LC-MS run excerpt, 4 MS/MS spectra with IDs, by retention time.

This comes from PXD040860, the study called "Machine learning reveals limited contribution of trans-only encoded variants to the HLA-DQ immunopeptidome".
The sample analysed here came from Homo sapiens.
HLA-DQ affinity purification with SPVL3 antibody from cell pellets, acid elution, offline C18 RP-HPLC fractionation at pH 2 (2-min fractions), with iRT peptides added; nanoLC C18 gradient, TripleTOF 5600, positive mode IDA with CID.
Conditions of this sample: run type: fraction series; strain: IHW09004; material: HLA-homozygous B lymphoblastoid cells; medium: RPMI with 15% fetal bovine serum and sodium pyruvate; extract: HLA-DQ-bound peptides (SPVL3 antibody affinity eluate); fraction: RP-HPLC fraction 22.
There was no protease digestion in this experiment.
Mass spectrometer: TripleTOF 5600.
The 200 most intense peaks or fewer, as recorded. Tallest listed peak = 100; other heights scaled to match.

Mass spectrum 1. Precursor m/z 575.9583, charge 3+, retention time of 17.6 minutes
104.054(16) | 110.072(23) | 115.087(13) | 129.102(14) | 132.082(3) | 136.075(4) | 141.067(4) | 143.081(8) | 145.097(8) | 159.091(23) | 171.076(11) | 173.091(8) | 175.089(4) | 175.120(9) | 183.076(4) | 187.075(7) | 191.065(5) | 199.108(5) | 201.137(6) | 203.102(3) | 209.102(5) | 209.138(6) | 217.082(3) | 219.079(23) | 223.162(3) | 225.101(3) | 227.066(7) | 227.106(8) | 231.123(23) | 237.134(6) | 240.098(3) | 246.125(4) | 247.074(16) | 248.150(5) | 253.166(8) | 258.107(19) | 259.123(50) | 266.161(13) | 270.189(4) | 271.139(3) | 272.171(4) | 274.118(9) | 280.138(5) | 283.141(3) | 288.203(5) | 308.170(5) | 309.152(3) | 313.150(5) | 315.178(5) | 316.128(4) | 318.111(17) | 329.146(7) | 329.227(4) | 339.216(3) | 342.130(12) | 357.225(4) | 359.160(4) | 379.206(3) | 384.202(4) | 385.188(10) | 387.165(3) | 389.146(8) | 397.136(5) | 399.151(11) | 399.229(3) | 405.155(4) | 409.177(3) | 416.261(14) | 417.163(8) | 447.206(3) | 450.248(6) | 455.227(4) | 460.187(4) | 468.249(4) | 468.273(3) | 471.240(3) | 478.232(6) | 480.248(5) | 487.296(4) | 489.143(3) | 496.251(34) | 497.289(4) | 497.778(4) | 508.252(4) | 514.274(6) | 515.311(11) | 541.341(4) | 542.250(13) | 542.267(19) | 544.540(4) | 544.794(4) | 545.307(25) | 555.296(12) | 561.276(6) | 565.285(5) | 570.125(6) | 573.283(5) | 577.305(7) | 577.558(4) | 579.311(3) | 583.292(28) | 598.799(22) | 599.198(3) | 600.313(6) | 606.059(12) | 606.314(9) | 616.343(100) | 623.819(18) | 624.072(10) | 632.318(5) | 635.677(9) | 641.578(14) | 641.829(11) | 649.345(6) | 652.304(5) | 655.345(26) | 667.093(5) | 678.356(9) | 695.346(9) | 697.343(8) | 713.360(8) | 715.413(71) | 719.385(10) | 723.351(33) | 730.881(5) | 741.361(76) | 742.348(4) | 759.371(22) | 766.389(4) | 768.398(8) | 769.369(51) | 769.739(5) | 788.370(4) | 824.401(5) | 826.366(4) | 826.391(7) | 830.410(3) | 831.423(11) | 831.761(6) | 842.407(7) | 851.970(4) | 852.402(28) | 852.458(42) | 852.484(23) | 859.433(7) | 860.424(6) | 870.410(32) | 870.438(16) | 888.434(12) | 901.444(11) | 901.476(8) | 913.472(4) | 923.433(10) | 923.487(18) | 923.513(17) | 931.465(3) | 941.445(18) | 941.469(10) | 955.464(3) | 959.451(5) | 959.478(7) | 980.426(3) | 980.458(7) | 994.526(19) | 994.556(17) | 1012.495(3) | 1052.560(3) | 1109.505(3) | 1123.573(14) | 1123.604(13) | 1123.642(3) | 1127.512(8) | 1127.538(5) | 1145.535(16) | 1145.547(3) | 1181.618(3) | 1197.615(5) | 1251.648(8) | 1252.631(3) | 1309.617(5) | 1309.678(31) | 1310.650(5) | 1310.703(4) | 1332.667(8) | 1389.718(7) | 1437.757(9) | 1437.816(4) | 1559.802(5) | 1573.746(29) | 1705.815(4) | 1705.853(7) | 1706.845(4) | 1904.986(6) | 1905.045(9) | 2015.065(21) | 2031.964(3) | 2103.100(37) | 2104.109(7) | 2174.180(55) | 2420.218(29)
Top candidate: FREAQHWQLLPEDG
Assignment confidence: 0.90
Calculated monoisotopic mass: 1724.8271 Da
Backbone bonds with an ion: 7 of 13
Neutral mass: 1724.853 Da
Stretches of unproven order: F1-Q5, P11-E12, D13-G14
Marked peaks:
110.07,imm. H
159.09,imm. W
191.07,y2
385.19,b6(2+)
399.15,y4-H2O
417.16,y4
478.23,b7(2+)
542.27,b8(2+)
598.80,b9(2+)
632.32,b5
655.35,b10(2+)
695.35,b11-NH3(2+)
759.37,b12-H2O(2+)
768.40,b12(2+)
769.37,b6
955.46,b7
1309.68,b10
1389.72,b11-NH3

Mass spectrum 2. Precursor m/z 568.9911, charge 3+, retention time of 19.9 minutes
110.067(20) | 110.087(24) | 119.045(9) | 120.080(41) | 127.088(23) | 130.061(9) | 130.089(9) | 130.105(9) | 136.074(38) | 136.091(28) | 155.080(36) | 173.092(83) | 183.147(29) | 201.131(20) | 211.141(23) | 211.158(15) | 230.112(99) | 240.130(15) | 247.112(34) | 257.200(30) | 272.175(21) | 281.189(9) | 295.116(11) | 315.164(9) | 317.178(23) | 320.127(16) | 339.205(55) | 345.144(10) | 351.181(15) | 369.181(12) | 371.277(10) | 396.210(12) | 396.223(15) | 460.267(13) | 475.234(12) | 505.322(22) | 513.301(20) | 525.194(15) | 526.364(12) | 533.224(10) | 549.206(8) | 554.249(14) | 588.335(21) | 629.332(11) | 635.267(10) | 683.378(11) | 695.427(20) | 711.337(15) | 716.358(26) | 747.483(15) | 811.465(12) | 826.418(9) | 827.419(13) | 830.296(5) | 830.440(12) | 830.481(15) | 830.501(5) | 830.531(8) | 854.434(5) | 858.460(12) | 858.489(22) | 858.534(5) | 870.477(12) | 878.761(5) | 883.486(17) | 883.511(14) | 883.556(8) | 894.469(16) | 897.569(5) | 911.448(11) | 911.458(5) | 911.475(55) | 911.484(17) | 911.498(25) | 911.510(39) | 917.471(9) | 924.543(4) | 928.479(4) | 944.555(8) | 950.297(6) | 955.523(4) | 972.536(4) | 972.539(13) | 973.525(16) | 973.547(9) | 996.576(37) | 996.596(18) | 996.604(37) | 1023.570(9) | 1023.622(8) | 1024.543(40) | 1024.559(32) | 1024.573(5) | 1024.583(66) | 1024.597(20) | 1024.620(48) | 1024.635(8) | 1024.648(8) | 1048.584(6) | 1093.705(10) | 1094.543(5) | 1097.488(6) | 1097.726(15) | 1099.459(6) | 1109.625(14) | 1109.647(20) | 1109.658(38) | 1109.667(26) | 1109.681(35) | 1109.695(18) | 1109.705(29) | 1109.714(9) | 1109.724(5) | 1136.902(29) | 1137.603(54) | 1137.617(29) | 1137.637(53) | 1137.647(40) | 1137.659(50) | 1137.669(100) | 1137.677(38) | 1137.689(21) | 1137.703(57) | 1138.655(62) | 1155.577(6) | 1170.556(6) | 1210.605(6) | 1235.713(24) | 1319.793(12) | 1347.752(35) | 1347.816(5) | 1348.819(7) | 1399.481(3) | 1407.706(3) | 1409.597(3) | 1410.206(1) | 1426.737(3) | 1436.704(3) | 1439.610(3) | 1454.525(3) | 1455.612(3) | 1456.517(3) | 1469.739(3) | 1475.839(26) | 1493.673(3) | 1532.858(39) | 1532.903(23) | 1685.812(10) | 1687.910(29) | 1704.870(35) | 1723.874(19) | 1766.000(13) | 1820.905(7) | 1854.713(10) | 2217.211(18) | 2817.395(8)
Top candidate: NVHLRAGYIIPLQGPG
Assignment confidence: 0.90
Calculated monoisotopic mass: 1703.9471 Da
Backbone bonds with an ion: 6 of 15
Neutral mass: 1703.951 Da
Stretches of unproven order: N1-H3, L4-Y8, P11-Q13, P15-G16
Marked peaks:
136.07,imm. Y
155.08,y2-H2O
173.09,y2
230.11,y3
351.18,b3
883.49,a8
894.47,b8-NH3
911.48,b8
1024.56,b9
1109.65,a10
1137.65,b10
1475.84,b13
1532.86,b14

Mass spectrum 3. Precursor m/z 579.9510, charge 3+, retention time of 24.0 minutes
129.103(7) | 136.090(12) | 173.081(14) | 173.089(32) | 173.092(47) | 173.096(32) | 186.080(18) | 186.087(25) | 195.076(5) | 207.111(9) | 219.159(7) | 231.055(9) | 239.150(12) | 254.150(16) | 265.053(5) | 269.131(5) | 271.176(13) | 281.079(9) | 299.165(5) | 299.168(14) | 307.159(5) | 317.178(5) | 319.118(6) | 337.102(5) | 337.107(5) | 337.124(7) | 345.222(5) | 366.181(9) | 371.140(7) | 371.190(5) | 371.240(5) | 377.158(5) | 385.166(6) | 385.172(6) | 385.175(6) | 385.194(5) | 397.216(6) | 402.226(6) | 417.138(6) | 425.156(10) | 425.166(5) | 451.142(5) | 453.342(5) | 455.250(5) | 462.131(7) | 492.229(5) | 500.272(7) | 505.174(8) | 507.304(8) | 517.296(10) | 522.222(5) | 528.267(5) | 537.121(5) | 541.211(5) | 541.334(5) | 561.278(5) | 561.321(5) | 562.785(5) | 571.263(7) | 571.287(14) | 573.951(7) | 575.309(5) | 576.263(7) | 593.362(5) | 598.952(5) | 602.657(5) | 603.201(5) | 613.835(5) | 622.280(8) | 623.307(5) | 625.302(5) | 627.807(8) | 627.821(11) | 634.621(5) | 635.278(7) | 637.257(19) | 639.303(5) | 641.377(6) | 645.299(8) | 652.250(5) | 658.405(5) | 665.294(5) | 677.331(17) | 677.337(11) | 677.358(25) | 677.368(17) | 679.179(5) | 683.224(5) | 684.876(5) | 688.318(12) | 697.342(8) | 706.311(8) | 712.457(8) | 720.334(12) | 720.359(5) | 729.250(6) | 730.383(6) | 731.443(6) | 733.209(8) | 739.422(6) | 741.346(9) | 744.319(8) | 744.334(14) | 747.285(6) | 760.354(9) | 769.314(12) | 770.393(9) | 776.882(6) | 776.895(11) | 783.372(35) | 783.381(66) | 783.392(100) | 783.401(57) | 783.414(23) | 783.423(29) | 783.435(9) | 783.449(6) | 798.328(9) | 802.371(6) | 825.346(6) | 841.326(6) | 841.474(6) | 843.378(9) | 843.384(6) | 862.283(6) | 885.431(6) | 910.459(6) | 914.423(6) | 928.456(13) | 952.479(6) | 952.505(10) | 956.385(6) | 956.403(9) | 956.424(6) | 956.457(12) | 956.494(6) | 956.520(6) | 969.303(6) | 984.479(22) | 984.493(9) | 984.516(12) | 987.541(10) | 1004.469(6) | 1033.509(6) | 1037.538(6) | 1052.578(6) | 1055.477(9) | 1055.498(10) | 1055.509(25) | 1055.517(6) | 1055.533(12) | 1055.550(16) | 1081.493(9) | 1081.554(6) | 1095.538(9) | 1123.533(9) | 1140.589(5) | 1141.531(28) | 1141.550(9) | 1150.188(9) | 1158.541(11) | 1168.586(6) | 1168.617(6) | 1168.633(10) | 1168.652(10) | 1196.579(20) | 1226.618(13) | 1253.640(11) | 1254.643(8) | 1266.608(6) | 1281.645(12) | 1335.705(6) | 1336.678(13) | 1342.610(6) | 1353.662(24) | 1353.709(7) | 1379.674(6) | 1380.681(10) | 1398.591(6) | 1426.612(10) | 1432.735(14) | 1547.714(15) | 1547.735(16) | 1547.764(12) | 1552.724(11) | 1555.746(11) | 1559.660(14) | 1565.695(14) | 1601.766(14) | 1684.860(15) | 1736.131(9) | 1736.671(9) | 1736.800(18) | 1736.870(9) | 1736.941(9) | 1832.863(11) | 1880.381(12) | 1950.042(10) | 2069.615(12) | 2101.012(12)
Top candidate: ANLADEFKDHLVPDPG
Assignment confidence: 0.90
Calculated monoisotopic mass: 1736.8370 Da
Backbone bonds with an ion: 9 of 15
Neutral mass: 1736.831 Da
Stretches of unproven order: A1-N2, A4-D5, F7-D9, P13-D14, P15-G16
Marked peaks:
173.09,y2
186.09,b2
271.18,a3
299.17,b3
385.17,y4
562.79,y10(2+)
571.26,b10(2+)
573.95,parent-H2O(3+)
627.81,b11(2+)
677.34,b12(2+)
720.33,y13(2+)
744.32,b7-NH3
776.90,y14(2+)
783.38,b14(2+)
1004.47,b9
1123.53,b10-H2O
1141.53,b10
1253.64,y11
1254.64,y11 13C
1336.68,b12-NH3
1353.66,b12
1432.74,b13-H2O
1547.74,b14-H2O

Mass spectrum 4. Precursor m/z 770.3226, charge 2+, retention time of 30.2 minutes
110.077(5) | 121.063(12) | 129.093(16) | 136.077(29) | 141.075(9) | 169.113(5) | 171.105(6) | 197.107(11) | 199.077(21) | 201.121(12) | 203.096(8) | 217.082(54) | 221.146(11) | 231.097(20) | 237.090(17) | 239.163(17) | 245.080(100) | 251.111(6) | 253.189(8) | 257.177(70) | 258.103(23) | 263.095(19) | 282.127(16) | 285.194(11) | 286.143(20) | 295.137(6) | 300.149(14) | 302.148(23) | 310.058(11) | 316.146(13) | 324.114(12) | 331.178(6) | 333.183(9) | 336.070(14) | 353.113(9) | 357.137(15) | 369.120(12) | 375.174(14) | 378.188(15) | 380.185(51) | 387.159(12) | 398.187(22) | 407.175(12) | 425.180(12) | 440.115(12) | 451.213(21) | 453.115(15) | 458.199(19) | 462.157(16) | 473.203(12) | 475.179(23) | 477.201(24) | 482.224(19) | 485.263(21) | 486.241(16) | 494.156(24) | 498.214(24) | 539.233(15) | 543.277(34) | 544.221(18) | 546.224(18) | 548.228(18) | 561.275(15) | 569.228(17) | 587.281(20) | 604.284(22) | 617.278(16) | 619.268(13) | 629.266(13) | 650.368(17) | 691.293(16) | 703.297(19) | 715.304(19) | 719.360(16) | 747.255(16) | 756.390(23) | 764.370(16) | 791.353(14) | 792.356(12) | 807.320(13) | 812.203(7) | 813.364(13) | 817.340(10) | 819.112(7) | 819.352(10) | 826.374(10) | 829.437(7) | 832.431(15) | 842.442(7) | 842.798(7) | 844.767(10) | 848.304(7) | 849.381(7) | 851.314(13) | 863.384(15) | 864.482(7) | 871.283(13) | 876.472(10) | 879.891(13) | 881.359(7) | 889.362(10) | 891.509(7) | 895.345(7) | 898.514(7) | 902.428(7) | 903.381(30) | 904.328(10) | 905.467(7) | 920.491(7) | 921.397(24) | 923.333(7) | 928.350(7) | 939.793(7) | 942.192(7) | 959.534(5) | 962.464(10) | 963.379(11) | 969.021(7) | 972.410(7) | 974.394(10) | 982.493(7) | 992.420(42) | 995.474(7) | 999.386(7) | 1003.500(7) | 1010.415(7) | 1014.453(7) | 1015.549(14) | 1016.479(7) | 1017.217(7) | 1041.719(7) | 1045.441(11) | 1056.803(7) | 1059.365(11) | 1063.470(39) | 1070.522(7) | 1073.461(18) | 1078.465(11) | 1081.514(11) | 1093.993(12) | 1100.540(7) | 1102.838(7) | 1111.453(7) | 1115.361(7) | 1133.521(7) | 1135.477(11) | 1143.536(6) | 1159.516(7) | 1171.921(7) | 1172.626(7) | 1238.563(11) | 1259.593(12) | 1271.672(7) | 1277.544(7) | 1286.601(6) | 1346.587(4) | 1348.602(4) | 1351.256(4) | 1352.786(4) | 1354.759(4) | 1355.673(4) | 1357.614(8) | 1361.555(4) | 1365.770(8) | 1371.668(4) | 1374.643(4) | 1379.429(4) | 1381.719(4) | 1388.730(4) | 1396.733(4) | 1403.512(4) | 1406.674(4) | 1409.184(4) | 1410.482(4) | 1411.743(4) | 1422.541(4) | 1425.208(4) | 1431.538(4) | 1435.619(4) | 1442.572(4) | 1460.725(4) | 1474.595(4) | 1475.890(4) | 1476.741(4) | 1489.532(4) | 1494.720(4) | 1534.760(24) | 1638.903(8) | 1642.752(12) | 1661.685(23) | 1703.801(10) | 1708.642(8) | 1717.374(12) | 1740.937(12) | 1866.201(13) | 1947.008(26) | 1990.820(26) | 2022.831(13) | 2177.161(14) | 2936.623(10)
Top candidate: ADLEDFTEAAVDED
Assignment confidence: 0.90
Calculated monoisotopic mass: 1538.6260 Da
Backbone bonds with an ion: 7 of 13
Neutral mass: 1538.631 Da
Stretches of unproven order: A1-E4, T7-E8, V11-D12, E13-D14
Marked peaks:
245.08,y2-H2O
263.10,y2
544.22,b5
548.23,y5
619.27,y6
691.29,b6
903.38,b8-H2O
921.40,b8
974.39,b9-H2O
992.42,b9
1045.44,b10-H2O
1063.47,b10
1111.45,y10
1277.54,b12